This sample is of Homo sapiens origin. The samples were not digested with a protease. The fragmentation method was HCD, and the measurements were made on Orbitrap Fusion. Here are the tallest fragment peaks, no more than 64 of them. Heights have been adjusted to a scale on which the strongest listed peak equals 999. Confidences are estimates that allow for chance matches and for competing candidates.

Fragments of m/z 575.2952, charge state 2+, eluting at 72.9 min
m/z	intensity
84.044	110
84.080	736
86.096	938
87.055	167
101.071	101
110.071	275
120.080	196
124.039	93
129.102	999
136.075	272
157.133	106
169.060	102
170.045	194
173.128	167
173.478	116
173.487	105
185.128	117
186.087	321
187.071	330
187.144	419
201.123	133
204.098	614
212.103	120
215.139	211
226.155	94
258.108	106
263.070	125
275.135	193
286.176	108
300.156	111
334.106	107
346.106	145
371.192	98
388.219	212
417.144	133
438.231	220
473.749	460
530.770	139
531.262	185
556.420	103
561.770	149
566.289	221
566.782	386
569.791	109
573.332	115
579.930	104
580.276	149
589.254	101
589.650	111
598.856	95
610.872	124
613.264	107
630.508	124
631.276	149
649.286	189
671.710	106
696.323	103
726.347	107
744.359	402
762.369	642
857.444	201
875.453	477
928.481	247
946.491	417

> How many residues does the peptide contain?
Residue count: 11.

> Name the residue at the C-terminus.
A, alanine.

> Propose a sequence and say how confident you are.
TLAM(+15.99)DTILANA
Confidence: confident, 99%

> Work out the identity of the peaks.
204.098 is y2, 275.135 is y3, 388.219 is y4, 215.139 is b2, 286.176 is b3, 649.286 is b6, 762.369 is b7, 875.453 is b8, 946.491 is b9, 186.087 is y2-H2O, 187.071 is y2-NH3, 258.108 is y3-NH3, 371.192 is y4-NH3, 631.276 is b6-H2O, 744.359 is b7-H2O, 857.444 is b8-H2O, 928.481 is b9-H2O, 187.144 is a2, 566.289 is prec-H2O²⁺, 566.782 is prec-NH3²⁺, 157.133 is int LA-CO, 185.128 is int LA, 263.070 is int M(+15.99)D, 334.106 is int AM(+15.99)D, 86.096 is imm. L/I, 87.055 is imm. N

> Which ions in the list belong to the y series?
y2, y3 and y4.

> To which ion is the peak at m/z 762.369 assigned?
At m/z 762.369 the ion is b7, which denotes the first 7 residues (TLAMDTI), charge 1+.

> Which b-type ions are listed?
b2, b3, b6, b7, b8 and b9.

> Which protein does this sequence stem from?
Glucosamine-6-phosphate deaminase 1 (GNPDA1, P46926), residues 161 to 171 (other genes whose proteins hold it: 1).